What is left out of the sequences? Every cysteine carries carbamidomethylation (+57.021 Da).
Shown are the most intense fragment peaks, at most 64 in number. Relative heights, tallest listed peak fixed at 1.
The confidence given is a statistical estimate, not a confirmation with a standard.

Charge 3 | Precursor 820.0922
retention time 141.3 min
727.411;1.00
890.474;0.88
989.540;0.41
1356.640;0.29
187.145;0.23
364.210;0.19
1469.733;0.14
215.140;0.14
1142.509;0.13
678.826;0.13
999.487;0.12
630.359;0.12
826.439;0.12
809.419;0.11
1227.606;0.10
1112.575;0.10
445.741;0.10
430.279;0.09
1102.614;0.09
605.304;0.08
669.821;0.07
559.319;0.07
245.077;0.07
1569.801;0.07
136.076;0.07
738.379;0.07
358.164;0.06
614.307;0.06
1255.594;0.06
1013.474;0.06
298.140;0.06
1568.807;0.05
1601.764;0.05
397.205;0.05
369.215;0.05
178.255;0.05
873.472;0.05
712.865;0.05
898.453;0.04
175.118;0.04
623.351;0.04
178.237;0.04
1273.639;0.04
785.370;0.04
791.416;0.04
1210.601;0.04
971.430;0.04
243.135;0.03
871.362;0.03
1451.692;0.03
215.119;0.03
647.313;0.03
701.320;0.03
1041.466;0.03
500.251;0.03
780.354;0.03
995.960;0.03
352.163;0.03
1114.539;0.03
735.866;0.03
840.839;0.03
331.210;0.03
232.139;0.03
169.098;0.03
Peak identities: 175.118 y1, 232.139 y2, 331.210 y3, 430.279 y4, 559.319 y5, 630.359 y6, 727.411 y7, 364.210 y7 2+, 890.474 y8, 445.741 y8 2+, 989.540 y9, 1102.614 y10, 215.140 b2, 623.351 b6, 738.379 b7, 809.419 b8, 999.487 b9, 500.251 b9 2+, 1112.575 b10, 1227.606 b11, 614.307 b11 2+, 1356.640 b12, 678.826 b12 2+, 1469.733 b13, 1568.807 b14, 369.215 b4-H2O, 791.416 b8-H2O, 605.304 b11-H2O 2+, 669.821 b12-H2O 2+, 187.145 a2, 169.098 int. PA, 243.135 int. EL, 245.077 int. DE, 298.140 int. PAE, 352.163 int. VHD, 358.164 int. LDE, 136.076 imm. Y, 1569.801 b14 isotope
Call: TLTAVHDAW[Trp->Kynurenin]LDELVYPAEVVGR (0.90)
PTMs: oxidation to kynurenine on W9
Calculated mass: 2457.2540 Da
Precursor error: +0.3 ppm
Share of listed intensity explained: 82%
Bonds covered: 17 of 21
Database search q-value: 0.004
Precursor neutral mass: 2457.255 Da
Order not fixed by the main ion series: T1-L2, T3-H6

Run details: The analysed material came from Caenorhabditis elegans. Sample details: material: whole body; genotype: wild type; treatment: Escherichia coli OP50 (control); time: 12 h post L4 (young adult); medium: peptone-free medium plates. Digest: trypsin. Spectra from Orbitrap Fusion Lumos, fragmentation method HCD.